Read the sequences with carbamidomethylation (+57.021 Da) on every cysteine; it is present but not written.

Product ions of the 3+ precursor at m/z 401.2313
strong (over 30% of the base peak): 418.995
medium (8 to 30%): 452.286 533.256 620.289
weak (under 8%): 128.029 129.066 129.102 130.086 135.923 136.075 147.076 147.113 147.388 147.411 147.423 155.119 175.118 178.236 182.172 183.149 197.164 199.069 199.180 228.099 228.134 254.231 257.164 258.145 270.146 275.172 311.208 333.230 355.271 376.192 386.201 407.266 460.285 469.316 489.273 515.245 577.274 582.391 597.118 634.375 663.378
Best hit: KLLNLSEEQK
Probability correct: 0.99
Other possibilities: nothing close
PTMs: none; Theoretical neutral mass: 1200.6714 Da; Backbone bonds with an ion: 6 of 9; Source protein: WD repeat-containing protein 46 (LOC113504504, A0A7E5WQK5); Position in protein: 547-556; Species: Trichoplusia ni; Precursor neutral mass: 1200.672 Da; Stretches of unproven order: K1-L3
Explained peaks: 129.102 -> y1-H2O, 130.086 -> y1-NH3, 147.113 -> y1, 258.145 -> y2-NH3, 275.172 -> y2, 355.271 -> b3, 386.201 -> y3-H2O, 452.286 -> b4-NH3, 469.316 -> b4, 515.245 -> y4-H2O, 533.256 -> y4, 620.289 -> y5

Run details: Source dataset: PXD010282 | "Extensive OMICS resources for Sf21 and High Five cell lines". Species in the dataset: Spodoptera frugiperda and Trichoplusia ni. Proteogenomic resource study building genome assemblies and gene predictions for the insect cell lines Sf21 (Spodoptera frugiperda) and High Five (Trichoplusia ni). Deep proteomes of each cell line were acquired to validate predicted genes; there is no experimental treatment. Sample details: strain: High Five; material: cells; extract: tryptic peptides, high pH reversed-phase prefractionated; method: MaxQuant Andromeda peak list, HCD FTMS. Protease used: trypsin. Multiply charged fragments may be listed at their singly charged m/z, since the data were charge-deconvoluted.